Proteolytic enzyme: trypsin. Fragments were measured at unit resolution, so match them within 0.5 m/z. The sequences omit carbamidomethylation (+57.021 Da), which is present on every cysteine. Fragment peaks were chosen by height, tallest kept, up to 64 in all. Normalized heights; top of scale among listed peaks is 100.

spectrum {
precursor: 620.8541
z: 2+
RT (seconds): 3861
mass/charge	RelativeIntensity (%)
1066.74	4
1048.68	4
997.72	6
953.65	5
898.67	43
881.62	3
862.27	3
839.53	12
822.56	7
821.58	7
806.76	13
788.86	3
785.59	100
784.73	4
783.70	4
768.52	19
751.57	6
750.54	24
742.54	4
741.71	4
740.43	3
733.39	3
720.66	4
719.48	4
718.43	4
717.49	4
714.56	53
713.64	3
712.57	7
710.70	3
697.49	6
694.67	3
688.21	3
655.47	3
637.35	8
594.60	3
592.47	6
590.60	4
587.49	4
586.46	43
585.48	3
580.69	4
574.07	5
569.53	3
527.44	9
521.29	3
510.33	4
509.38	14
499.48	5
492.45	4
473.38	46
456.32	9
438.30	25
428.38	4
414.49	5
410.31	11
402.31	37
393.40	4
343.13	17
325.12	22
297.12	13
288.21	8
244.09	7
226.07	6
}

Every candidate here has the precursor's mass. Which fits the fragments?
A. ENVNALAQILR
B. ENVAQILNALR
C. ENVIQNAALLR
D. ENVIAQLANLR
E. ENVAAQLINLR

Selected: D, ENVIAQLANLR. Matched b and y ion counts: 11 for A, 13 for B, 11 for C, 19 for D and 11 for E.

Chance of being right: 99%
Matched peaks:
288.21 → y2
402.31 → y3
473.38 → y4
586.46 → y5
714.56 → y6
785.59 → y7
393.40 → y7²⁺
898.67 → y8
997.72 → y9
244.09 → b2
343.13 → b3
456.32 → b4
527.44 → b5
655.47 → b6
768.52 → b7
839.53 → b8
953.65 → b9
1066.74 → b10
697.49 → y6-NH3
881.62 → y8-NH3
226.07 → b2-H2O
325.12 → b3-H2O
438.30 → b4-H2O
509.38 → b5-H2O
637.35 → b6-H2O
750.54 → b7-H2O
821.58 → b8-H2O
1048.68 → b10-H2O
428.38 → a4
587.49 → y5 isotope